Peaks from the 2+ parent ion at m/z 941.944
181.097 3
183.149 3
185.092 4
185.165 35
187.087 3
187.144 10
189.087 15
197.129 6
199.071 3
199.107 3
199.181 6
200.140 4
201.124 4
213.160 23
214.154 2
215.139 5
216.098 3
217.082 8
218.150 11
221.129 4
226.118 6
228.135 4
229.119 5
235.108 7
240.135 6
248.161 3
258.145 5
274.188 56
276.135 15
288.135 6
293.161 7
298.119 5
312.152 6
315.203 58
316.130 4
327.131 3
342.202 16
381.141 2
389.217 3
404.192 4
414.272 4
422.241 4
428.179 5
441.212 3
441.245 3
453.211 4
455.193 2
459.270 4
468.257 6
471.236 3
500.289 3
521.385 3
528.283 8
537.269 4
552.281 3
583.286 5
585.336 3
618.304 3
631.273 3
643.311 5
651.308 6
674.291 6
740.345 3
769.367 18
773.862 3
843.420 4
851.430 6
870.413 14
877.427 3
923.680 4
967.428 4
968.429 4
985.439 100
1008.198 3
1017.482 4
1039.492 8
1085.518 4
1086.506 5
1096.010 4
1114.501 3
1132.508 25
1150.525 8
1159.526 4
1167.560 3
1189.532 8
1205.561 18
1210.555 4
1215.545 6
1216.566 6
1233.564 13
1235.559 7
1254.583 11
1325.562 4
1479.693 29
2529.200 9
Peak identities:
* 422.241 = y3
* 537.269 = y4
* 651.308 = y5
* 851.430 = y7
* 1039.492 = y9
* 1167.560 = y10
* 1254.583 = y11
* 1479.693 = y13
* 740.345 = y13++
* 276.135 = b3
* 404.192 = b4
* 258.145 = y2-NH3
* 1150.525 = y10-NH3
* 1215.545 = b12-NH3
Best candidate: AGFQPQSQGMSLNDFQK
Match probability: 0.90
Next best: none
Mods: none
Chemical formula: C81H123N23O27S
Intensity explained: 14%
Cleavages seen: 9 of 16
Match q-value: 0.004
From protein: Eukaryotic peptide chain release factor GTP-binding subunit (SUP35, P05453)
Species: Saccharomyces cerevisiae
Measured neutral mass: 1881.873 Da

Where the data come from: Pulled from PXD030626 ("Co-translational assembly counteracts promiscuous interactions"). Organism of origin: Saccharomyces cerevisiae. Protease for the digest: trypsin. Which instrument? Orbitrap Fusion Lumos. Fragment peaks have been charge-reduced to 1+ wherever their charge could be determined.